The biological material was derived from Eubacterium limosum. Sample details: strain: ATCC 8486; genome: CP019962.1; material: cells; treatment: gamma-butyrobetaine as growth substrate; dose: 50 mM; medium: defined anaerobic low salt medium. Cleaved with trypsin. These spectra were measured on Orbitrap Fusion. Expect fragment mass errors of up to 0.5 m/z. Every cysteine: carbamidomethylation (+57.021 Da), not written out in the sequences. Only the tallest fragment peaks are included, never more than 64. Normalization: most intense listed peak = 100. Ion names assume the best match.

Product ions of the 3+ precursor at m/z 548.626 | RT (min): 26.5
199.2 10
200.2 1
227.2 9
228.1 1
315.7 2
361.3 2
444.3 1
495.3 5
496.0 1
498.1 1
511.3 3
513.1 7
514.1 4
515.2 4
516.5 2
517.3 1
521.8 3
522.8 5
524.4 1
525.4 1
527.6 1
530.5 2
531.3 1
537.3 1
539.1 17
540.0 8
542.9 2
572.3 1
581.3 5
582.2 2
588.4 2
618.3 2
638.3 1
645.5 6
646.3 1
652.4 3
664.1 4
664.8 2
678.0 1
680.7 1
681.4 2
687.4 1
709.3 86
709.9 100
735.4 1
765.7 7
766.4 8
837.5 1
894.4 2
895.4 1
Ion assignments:
709.3 y13++
539.1 y9++
199.2 a2
227.2 b2
645.5 y11++
Peptide matches:
  LLGANVETIDKAEDR: 99%
Share of listed intensity explained: 38% | Cleavages seen: 3 of 14 | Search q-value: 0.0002 | Protein match: Carbamoyl phosphate synthase large chain (carB, A0ABT5UR16) | Residues: 115-129 | Organism: Eubacterium limosum